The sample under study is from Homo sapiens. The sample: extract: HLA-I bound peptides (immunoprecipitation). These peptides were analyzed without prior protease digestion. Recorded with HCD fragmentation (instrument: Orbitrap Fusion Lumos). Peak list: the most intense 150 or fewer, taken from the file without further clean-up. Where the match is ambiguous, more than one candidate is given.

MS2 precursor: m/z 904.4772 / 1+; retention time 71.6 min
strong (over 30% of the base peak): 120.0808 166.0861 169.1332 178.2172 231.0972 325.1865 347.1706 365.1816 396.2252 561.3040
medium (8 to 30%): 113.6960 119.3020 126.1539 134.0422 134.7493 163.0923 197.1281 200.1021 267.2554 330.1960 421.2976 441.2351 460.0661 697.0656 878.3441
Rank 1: TEIPVQAF (near certain)
Modifications: none
Elemental formula: C42H65N9O13
Bonds covered: 5 of 7
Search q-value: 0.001
Taxon: Homo sapiens
Order not shown by the fragments: T1-E2, Q6-A7
Ions assigned: 120.0808 is imm F | 166.0861 is y1 | 231.0972 is b2 | 325.1865 is internal PVQ | 347.1706 is y3-H2O | 365.1816 is y3 | 396.2252 is internal PVQA | 441.2351 is b4 | 561.3040 is y5